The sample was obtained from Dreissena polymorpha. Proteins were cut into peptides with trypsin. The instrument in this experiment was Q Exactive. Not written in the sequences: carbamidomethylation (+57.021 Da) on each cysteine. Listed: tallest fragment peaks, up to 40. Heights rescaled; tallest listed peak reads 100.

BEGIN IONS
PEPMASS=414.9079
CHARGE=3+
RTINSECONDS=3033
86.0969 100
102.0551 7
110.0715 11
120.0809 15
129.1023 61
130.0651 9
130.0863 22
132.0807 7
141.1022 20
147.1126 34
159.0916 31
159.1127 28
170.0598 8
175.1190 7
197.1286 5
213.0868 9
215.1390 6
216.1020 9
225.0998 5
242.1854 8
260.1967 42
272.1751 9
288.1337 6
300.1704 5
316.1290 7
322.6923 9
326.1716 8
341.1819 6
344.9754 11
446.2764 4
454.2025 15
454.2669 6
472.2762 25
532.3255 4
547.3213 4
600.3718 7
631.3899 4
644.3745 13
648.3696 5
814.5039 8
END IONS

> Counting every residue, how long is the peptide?
10 residues in total.

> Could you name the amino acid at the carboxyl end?
K, that is, lysine.

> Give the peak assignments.
- 147.1126: y1 +K
- 260.1967: y2 +L
- 472.2762: y4 +PD
- 600.3718: y5 +K
- 814.5039: y7 +TI
- 300.1704: b2 +IW
- 129.1023: y1-H2O
- 130.0863: y1-NH3
- 242.1854: y2-H2O
- 454.2669: y4-H2O
- 272.1751: a2
- 197.1286: TI-H2O internal
- 213.0868: PD internal
- 215.1390: TI internal
- 288.1337: WE-CO internal
- 316.1290: WE internal
- 326.1716: PDL internal
- 341.1819: KPD internal
- 86.0969: L/I immonium
- 102.0551: E immonium
- 159.0916: W immonium

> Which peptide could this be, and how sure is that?
  IWETIKPDLK - secure, 99%

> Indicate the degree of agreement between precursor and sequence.
Theoretical m/z 414.9079; mass error -0.1 ppm.

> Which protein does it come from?
tRNA-binding domain-containing protein (DPMN_060387, A0A9D4C5N4), residues 307 to 316; the same sequence is also encoded elsewhere (other genes: 1).

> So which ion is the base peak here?
It is L/I immonium at m/z 86.0969: the immonium ion of leucine or isoleucine.